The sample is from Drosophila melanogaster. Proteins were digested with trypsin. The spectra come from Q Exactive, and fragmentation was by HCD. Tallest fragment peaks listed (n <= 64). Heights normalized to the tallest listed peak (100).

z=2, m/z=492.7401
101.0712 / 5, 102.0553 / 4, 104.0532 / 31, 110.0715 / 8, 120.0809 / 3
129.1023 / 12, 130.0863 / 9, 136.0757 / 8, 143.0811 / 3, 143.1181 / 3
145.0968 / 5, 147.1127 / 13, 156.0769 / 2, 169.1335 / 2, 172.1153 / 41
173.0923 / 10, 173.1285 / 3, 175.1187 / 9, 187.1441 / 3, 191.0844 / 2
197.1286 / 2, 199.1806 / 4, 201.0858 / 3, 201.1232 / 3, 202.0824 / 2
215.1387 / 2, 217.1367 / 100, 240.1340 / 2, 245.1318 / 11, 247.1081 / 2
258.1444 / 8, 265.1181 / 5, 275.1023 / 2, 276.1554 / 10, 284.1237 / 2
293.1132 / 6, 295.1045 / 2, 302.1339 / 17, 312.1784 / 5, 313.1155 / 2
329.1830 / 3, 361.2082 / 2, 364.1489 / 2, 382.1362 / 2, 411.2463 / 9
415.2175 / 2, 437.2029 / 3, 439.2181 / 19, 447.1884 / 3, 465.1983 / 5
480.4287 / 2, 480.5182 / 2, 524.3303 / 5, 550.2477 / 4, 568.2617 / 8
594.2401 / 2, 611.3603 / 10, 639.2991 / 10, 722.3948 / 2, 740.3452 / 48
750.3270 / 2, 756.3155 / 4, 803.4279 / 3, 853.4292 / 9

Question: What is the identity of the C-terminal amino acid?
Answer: Lysine, K.

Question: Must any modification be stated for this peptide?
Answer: No modification to report.

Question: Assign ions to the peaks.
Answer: 217.14 a2 | 740.35 y6 | 104.05 immonium M | 439.22 y3 | 302.13 internal TAE | 147.11 y1 | 129.10 y1-H2O | 245.13 b2 | 173.09 internal TA | 639.30 y5 | 276.16 y2 | 853.43 y7 | 130.09 y1-NH3 | 258.14 y2-H2O | 568.26 y4 | 136.08 immonium Y | 293.11 internal EY | 145.10 internal TA-CO | 465.20 internal TAEY | 265.12 internal EY-CO | 102.06 immonium E | 550.25 y4-H2O | 201.09 internal AE | 187.14 internal IT-CO | 415.22 internal ITAE | 215.14 internal IT | 364.15 internal AEY | 275.10 internal EY-H2O | 197.13 internal IT-H2O | 284.12 internal TAE-H2O

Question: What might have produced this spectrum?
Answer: {"MITAEYEK": "very high, 99%"}

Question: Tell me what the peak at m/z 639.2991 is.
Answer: The identity of the m/z 639.2991 peak is y5: the last 5 residues (AEYEK), charge 1+.

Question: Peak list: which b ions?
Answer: b2.